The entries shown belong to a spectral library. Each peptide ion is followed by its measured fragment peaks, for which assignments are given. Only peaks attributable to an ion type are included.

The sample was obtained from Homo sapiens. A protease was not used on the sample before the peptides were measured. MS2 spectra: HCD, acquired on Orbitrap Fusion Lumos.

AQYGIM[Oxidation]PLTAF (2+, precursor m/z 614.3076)
> 120.081(66) = Imm-F
> 136.076(28) = Imm-Y
> 145.097(17) = int. TA-CO
> 166.086(100) = y1
> 173.092(37) = int. TA
> 183.076(32) = b2-NH3
> 183.149(22) = int. PL-CO
> 200.103(61) = b2
> 211.144(18) = int. PL
> 237.123(50) = y2
> 245.095(14) = int. M[Oxidation]P
> 294.181(39) = int. PLT-H2O
> 312.192(23) = int. PLT
> 318.148(18) = int. GIM[Oxidation]
> 334.174(11) = int. YGI
> 338.172(13) = y3
> 358.179(19) = int. IM[Oxidation]P
> 383.229(18) = int. PLTA
> 420.188(11) = b4
> 481.211(28) = int. YGIM[Oxidation]
> 530.298(16) = y5-H2O
> 533.273(21) = b5
> 548.309(44) = y5
> 616.310(16) = b6-CH4SO
> 680.308(35) = b6
> 695.344(13) = y6
Estimated probability: 0.99

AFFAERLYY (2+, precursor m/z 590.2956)
> 120.081(47) = Imm-F
> 136.076(28) = Imm-Y
> 182.081(13) = y1
> 191.118(57) = a2
> 219.113(26) = b2
> 345.145(5) = y2
> 366.181(6) = b3
> 504.257(4) = int. FAER
> 614.330(7) = y4
> 722.363(10) = b6
> 743.373(24) = y5
> 807.451(6) = a7
> 814.410(62) = y6
> 835.447(14) = b7
> 961.478(100) = y7
> 970.515(7) = a8
> 998.510(12) = b8
> 1108.547(3) = y8
Estimated probability: 0.99

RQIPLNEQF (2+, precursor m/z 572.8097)
> 120.081(17) = Imm-F
> 166.086(22) = y1
> 244.093(11) = int. NE
> 248.155(7) = b4++
> 276.134(17) = y2-H2O
> 277.119(18) = y2-NH3
> 285.167(9) = b2
> 294.145(8) = y2
> 325.187(11) = int. PLN
> 370.256(39) = a3
> 372.152(6) = int. NEQ
> 398.251(100) = b3
> 426.240(13) = b7++
> 454.230(19) = int. PLNE
> 580.393(12) = a5
> 608.388(44) = b5
> 694.435(6) = a6
> 722.431(59) = b6
> 729.361(8) = y6-H2O
> 730.341(7) = y6-NH3
> 747.368(16) = y6
> 823.479(20) = a7
> 851.474(54) = b7
> 951.538(8) = a8
> 979.533(23) = b8
Estimated probability: 0.99